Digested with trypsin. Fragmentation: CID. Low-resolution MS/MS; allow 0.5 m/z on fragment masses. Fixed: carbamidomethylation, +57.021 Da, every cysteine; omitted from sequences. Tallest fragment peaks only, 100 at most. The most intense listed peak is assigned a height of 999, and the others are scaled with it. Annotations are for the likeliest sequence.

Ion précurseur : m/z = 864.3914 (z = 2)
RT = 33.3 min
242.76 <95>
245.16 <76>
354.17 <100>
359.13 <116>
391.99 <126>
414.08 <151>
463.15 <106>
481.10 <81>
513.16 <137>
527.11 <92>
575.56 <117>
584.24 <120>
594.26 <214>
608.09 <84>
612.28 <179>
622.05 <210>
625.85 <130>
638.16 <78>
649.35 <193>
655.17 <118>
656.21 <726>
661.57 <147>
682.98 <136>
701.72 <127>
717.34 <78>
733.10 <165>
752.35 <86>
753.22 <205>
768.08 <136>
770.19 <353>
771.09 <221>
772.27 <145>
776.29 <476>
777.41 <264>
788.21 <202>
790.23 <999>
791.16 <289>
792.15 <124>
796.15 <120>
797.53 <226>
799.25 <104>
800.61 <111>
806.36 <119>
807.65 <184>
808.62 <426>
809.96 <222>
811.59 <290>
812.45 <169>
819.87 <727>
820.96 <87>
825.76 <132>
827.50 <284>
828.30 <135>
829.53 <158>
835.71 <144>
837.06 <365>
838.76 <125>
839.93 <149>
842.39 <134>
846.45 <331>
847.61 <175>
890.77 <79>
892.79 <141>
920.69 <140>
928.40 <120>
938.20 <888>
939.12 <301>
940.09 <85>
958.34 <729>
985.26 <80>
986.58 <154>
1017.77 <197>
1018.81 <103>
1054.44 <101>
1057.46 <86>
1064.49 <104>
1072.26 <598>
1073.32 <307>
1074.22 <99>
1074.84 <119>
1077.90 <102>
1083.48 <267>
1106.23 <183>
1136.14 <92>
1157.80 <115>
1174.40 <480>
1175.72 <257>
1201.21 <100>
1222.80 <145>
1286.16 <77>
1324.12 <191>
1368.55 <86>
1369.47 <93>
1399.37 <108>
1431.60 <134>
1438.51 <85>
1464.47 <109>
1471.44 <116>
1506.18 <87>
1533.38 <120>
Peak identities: {"y_4+": 391.99, "y_6+": 622.05, "y_8+": 790.23, "y_10+": 958.34, "y_11+": 1072.26, "y_14+": 1399.37, "b_6+": 527.11, "b_7+": 656.21, "b_8+": 770.19, "b_10+": 938.20, "b_15+": 1464.47, "b_7-H2O+": 638.16, "b_8-NH3+": 753.22, "b_8+ M+1": 771.09, "y_8+ M+1": 791.16, "b_10+ M+1": 939.12, "y_11+ M+1": 1073.32}
Likeliest peptide: AGEAPTENPAPATEQSSA (90%)
Modified residues: none
Elemental formula: C70H110N20O31
Calculated mass: 1726.7646 Da
Cleavages seen: 8 of 17
Order not shown by the fragments: A1-A4, P5-T6, P9-A10, P11-A12, T13-E14, S16-A18